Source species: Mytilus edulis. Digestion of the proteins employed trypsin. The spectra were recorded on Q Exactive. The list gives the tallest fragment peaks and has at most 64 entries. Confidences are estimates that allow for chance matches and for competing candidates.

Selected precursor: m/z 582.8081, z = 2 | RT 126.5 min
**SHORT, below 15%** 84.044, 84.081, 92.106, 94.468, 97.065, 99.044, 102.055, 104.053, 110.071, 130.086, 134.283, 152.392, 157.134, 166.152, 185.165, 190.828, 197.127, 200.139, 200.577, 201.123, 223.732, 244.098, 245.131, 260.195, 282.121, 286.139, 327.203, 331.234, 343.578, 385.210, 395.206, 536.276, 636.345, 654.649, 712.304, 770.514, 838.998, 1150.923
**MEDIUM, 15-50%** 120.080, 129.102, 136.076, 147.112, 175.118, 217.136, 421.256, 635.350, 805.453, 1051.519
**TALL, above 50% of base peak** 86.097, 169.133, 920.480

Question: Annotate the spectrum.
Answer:
- 175.12: y1
- 421.26: y3
- 536.28: y4
- 635.35: y5
- 805.45: y7
- 920.48: y8
- 1051.52: y9
- 245.13: b2
- 217.14: a2
- 286.14: internal-DGL
- 86.10: imm. L/I
- 104.05: imm. M
- 120.08: imm. F

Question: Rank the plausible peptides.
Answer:
1) LMDGLVDVFR, probability 0.99

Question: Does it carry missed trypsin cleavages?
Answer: Zero missed sites.

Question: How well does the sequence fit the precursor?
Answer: The calculated m/z equals 582.8077; accordingly, the error equals +0.7 ppm.

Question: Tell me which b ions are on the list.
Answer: b2.